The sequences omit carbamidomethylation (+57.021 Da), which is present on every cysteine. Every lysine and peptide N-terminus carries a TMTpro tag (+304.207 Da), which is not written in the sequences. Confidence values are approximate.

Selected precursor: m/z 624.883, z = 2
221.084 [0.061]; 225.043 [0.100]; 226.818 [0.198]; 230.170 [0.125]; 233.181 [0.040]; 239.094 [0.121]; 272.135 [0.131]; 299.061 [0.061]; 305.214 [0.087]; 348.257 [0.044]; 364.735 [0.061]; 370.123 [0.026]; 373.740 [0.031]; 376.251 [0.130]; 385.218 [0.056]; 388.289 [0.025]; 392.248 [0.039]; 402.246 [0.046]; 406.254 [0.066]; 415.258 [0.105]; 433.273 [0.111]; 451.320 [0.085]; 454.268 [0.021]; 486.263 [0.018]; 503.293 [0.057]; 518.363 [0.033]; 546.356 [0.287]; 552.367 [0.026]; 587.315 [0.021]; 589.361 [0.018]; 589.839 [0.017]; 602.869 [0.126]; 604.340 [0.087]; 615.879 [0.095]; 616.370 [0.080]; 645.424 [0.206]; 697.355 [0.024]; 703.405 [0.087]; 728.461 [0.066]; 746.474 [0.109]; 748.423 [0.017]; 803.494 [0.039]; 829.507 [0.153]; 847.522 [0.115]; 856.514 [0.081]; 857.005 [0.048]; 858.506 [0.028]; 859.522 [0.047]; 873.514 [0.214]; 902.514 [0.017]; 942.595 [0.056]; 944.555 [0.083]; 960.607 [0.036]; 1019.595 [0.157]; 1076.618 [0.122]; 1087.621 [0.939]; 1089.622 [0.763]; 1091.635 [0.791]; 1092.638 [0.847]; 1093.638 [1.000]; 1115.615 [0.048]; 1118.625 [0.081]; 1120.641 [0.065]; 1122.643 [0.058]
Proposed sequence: AGIVTTINR
Match confidence: 99%
Intensity explained: 27%
Bonds covered: 7 of 8
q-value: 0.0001
From protein: histidine kinase (ntrY, Q6MIW0)
Protein positions: 406-414
Species: Bdellovibrio bacteriovorus
Precursor neutral mass: 1247.751 Da
Stretches of unproven order: N8-R9
Labelled peaks:
402.246  y3+
503.293  y4+
604.340  y5+
703.405  y6+
873.514  y8+
376.251  b1+
433.273  b2+
546.356  b3+
645.424  b4+
746.474  b5+
847.522  b6+
960.607  b7+
272.135  y2-NH3+
385.218  y3-NH3+
486.263  y4-NH3+
587.315  y5-NH3+
415.258  b2-H2O+
728.461  b5-H2O+
829.507  b6-H2O+
942.595  b7-H2O+
348.257  a1+
518.363  a3+
615.879  p-H2O++
616.370  p-NH3++
305.214  cleaved tag

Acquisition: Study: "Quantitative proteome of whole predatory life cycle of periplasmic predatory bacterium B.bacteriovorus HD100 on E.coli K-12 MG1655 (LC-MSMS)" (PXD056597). Sample origin: Bdellovibrio bacteriovorus HD100. Experimental condition: strain: HD100 and K-12 MG1655; material: cell pellet; genotype: wild type; medium: Ca/HEPES buffer. Proteins were digested with trypsin. The data come from Orbitrap Fusion Lumos.